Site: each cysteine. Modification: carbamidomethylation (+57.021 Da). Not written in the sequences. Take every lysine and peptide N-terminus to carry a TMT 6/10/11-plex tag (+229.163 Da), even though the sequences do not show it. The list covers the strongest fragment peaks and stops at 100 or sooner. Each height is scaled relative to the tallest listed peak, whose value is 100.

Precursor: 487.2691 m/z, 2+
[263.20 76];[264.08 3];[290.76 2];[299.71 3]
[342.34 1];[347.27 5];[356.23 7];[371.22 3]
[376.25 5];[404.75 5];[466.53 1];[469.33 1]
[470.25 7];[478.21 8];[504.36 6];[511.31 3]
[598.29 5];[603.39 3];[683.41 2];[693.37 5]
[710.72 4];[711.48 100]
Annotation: 263.20: y2 +PF | 376.25: y3 +L | 511.31: b3 +GSH | 598.29: b4 +S | 711.48: b5 +L | 356.23: b2-H2O | 693.37: b5-H2O | 683.41: a5 | 478.21: p-H2O^2
Likeliest peptide: GSHSLPF, probability 0.95
Mods: only the fixed ones
Elemental formula: C42[13C]4H69N10[15N]O12
Calculated mass: 972.5232 Da
Explained intensity: 83%
Bond coverage: 3 of 6
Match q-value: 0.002
Measured neutral mass: 972.524 Da
Termini: one end was not made by the enzyme
Residues whose order the peaks leave open: G1-H3, P6-F7

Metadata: The sample was sourced from Paratrimastix pyriformis. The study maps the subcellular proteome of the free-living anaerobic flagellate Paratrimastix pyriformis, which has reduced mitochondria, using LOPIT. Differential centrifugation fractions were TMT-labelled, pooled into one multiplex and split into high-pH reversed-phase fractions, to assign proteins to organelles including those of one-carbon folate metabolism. Experimental condition: material: cells; tmt channels: differential centrifugation subcellular fractions (LOPIT). Cleaved with trypsin. Spectra were recorded on Orbitrap Fusion using CID fragmentation. Fragment masses are of low resolution, good to about 0.5 m/z.